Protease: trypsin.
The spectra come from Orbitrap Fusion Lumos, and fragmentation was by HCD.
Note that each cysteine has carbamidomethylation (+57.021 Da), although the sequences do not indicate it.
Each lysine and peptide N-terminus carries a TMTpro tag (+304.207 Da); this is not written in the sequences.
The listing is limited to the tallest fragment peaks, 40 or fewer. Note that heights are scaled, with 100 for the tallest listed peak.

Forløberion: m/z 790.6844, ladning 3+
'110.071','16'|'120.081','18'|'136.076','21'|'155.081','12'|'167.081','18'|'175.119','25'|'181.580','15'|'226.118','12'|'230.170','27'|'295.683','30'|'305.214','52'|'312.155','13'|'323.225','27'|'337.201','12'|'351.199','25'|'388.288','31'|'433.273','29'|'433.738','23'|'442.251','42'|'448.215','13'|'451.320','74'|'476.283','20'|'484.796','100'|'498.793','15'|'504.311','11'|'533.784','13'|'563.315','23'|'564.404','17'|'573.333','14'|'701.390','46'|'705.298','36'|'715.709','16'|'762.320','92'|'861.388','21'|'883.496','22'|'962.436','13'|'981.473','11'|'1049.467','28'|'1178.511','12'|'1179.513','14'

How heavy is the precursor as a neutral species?
Take the m/z, subtract 1.00728, multiply what remains by 3, and you get 2369.031 Da.

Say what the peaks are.
y4+ (448.215) | y6+ (705.298) | y7+ (762.320) | y8+ (861.388) | y9+ (962.436) | y10+ (1049.467) | y11+ (1178.511) | b1+ (433.273) | b2+ (504.311) | b3-H3PO4+ (573.333) | b4-H3PO4+ (701.390) | b6-H3PO4+ (981.473) | tag ion (305.214) | y11+ isotope (1179.513)

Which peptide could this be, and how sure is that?
1. QAS[+79.9663]QLS[+79.9663]LESTVGPCGERS (prob. 0.99)